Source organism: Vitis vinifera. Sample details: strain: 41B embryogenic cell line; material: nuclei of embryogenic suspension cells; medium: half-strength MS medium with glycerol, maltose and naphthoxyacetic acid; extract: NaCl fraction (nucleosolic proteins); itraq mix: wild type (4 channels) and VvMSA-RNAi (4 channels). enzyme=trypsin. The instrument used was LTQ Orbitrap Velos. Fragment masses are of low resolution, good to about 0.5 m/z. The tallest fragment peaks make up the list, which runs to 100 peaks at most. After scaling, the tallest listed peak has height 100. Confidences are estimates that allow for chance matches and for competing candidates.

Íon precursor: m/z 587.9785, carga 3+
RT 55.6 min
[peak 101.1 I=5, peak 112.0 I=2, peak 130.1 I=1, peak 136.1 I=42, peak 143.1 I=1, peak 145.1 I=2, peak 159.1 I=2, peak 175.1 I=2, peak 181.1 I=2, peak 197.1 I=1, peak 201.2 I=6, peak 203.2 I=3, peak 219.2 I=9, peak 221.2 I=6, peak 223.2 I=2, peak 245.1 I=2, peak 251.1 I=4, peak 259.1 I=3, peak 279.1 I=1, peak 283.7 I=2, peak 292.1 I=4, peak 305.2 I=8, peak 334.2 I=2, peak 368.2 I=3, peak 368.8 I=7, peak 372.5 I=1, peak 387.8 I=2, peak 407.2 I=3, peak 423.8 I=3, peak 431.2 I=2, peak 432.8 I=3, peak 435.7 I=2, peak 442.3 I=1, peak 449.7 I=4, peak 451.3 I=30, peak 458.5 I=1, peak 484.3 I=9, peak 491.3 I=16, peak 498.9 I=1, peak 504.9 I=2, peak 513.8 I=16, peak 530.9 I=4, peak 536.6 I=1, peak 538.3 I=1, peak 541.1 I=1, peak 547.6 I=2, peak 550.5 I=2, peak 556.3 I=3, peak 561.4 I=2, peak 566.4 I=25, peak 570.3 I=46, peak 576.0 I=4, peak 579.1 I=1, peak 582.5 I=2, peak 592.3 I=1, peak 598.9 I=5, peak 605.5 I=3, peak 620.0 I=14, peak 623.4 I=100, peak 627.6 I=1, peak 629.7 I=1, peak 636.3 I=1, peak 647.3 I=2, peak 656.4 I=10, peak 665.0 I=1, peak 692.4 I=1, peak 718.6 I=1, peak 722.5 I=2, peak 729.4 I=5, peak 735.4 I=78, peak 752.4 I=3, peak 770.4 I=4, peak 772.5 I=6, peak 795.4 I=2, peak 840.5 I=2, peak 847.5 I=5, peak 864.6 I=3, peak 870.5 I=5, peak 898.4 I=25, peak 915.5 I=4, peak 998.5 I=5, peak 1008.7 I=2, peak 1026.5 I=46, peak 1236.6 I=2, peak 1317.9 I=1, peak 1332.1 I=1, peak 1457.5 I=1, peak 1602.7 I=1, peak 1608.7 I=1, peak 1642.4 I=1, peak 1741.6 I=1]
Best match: (itraq8)-WEDYQLGDK(itraq8) - secure
PTMs: an iTRAQ 8-plex tag on the N-terminus and an iTRAQ 8-plex tag on K9 | Chemical formula: C66[13C]14H120N18[15N]2O24 | Theoretical neutral mass: 1760.9195 Da | Share of listed intensity explained: 71% | Cleavages seen: 7 of 8 | Neutral mass: 1760.914 Da | Order taken from the database: E2-D3
Labelled peaks:
136.1 immonium Y
368.8 y4++
423.8 y5-H2O++
432.8 y5++
449.7 b4++
451.3 y1
491.3 b1
513.8 b5++
561.4 b6-H2O++
566.4 y2
570.3 b6++
598.9 b7++
605.5 y3-H2O
623.4 y3
647.3 b8-H2O++
656.4 b8++
735.4 b3
847.5 y5-NH3
864.6 y5
898.4 b4
1026.5 b5